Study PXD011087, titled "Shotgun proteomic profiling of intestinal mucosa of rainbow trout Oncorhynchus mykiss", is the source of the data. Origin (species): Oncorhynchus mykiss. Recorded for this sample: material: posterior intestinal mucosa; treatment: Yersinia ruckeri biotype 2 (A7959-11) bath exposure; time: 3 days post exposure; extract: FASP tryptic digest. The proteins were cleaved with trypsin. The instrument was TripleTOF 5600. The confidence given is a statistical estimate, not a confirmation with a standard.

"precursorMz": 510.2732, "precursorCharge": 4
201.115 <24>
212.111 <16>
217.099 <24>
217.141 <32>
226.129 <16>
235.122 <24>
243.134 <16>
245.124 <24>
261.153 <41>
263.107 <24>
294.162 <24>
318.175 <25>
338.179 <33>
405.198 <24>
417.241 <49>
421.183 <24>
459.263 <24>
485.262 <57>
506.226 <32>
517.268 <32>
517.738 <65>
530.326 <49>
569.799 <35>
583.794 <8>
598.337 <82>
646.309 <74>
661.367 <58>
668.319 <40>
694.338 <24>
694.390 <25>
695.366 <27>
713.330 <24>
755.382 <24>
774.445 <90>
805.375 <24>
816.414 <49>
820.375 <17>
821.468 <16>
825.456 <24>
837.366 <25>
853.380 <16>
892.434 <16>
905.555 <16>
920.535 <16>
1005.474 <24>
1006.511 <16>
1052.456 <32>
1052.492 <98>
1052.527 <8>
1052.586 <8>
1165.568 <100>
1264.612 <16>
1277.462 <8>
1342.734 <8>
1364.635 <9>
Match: ELRDHADTNIVIMLVGNK
Posterior probability: 99%
Also possible: nothing close
Error: -2.0 ppm
Bonds covered: 11 of 17
Neutral mass: 2037.064 Da
Assigned peaks:
b2: 243.13
y2: 261.15
y3: 318.18
y4: 417.24
b9-H2O^2: 517.74
y5: 530.33
y6: 661.37
y13^2: 694.39
y7: 774.45
b7: 837.37
b9: 1052.49
b10: 1165.57
b11: 1264.61